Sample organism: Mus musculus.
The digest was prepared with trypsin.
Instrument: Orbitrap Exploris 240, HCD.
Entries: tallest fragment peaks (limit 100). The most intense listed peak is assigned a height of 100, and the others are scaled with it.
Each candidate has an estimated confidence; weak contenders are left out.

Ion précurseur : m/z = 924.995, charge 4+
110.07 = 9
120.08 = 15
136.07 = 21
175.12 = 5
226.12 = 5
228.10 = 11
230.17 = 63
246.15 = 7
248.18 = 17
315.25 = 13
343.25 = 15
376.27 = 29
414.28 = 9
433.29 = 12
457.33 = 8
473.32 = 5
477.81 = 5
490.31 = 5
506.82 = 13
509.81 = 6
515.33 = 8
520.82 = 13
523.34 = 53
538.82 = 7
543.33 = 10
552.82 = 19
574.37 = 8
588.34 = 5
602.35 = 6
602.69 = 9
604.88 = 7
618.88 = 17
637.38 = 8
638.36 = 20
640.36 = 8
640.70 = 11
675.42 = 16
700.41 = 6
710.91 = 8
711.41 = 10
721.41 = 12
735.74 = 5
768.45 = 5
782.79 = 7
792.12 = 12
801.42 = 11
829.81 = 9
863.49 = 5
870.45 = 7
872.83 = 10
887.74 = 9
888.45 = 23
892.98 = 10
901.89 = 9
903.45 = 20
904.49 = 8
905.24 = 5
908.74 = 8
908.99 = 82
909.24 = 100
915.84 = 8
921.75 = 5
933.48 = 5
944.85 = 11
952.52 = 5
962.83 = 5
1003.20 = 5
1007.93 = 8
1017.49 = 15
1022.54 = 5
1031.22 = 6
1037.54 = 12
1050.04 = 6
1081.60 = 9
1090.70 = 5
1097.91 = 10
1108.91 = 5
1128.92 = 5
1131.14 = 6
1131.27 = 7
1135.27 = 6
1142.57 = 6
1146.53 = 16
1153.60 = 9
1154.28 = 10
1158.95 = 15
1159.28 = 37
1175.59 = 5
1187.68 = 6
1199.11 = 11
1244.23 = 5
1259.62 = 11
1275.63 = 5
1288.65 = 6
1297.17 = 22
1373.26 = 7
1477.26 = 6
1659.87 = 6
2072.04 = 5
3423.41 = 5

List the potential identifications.
(tmt)-IAEM(ox)GK(tmt)PVLGENNRLEVIIEESYDFK(tmt)
ID confidence: secure, 99%

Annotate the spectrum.
- y1 +K(tmt), 376.27
- y2 +F, 523.34
- y3 +D, 638.36
- y4 +Y, 801.42
- y5 +S, 888.45
- y6 +E, 1017.49
- y7 +E, 1146.53
- y8 +I, 1259.62
- y17²⁺, 1142.57
- y18²⁺ +L, 1199.11
- y20²⁺ +PV, 1297.17
- y22³⁺ +GK(tmt), 1003.20
- b1 +(tmt)-I, 343.25
- b2 +A, 414.28
- b3 +E, 543.33
- b6²⁺ +M(ox)GK(tmt), 552.82
- y5-H2O, 870.45
- y20-NH3²⁺, 1288.65
- a1, 315.25
- a3, 515.33
- precursor-CH4SO⁴⁺, 908.99
- F immonium, 120.08
- Y immonium, 136.07
- cleaved tag, 230.17
- precursor-CH4SO⁴⁺ isotope, 909.24

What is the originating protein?
Sodium/calcium exchanger 2 (Slc8a2, Q8K596), residues 645 to 670 (not unique: other genes encoding it, 1).